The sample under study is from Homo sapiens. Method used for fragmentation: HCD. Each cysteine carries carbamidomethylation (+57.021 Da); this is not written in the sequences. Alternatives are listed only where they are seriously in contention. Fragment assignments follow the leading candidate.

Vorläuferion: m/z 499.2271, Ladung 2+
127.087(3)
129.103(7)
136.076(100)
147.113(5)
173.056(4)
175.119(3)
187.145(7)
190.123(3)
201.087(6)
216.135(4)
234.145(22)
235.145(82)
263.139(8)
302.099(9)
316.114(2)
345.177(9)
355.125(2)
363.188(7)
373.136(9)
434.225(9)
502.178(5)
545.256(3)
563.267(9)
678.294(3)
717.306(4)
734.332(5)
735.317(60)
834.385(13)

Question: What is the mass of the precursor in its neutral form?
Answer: Take the m/z, subtract 1.00728, multiply what remains by 2, and you get 996.440 Da.

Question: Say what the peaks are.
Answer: y1 147.113, y2 234.145, y3 363.188, y4 434.225, y5 563.267, y6 678.294, y7 735.317, y8 834.385, b2 263.139, y1-H2O 129.103, y2-H2O 216.135, y3-H2O 345.177, y5-H2O 545.256, y7-H2O 717.306, a2 235.145, int(GD) 173.056, int(EA) 201.087, int(GDE) 302.099, int(DEA) 316.114, int(GDEA) 373.136, imm. Y 136.076

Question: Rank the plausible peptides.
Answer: YVGDEAQ(deam)SK
How sure: confident, 99%

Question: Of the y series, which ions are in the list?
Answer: y1, y2, y3, y4, y5, y6, y7 and y8.